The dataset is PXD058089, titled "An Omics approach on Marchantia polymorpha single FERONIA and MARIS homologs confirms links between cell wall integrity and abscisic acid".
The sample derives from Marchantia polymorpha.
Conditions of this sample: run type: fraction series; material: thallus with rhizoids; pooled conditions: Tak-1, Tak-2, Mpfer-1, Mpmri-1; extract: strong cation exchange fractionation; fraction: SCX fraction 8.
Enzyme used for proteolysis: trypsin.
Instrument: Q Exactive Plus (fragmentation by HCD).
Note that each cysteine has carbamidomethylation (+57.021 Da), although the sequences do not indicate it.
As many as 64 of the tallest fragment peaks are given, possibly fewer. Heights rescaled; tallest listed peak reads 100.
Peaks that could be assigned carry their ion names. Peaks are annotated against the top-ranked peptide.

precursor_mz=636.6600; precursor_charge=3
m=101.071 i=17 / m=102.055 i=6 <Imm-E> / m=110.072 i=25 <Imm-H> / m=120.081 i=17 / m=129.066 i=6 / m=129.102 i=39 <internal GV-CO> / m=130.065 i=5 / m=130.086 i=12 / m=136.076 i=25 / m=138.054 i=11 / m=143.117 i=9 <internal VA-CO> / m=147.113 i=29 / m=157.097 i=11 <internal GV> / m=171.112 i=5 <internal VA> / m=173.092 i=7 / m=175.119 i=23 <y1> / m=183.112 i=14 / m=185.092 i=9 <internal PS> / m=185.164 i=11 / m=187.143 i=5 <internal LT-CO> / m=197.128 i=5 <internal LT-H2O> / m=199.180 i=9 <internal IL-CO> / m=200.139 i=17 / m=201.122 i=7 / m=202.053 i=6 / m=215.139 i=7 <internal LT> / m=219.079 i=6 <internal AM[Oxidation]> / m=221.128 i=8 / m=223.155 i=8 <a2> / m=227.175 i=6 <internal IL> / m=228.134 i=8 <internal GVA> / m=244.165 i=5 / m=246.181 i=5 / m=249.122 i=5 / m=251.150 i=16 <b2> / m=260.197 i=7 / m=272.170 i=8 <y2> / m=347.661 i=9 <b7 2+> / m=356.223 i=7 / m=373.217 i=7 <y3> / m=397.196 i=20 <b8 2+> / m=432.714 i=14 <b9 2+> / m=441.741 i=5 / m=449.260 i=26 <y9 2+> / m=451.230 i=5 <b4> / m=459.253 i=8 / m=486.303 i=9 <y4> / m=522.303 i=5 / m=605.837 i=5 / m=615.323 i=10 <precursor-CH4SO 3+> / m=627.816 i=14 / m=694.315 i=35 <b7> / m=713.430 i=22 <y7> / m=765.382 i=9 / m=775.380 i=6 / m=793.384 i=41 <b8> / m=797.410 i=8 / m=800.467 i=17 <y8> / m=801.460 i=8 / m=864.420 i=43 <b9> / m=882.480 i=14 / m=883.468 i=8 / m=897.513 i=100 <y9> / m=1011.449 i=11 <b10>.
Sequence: HLAEEGGVAM[Oxidation]PSGGILTPR - near certain, 99%
Modifications: oxidation on M10 | Formula: C81H134N24O27S | Precursor mass error: +0.6 ppm | Cleavages seen: 12 of 18 | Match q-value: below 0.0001 | Observed mass: 1906.958 Da | Order taken from the database: H1-L2, A3-E4, E5-G7, G13-I15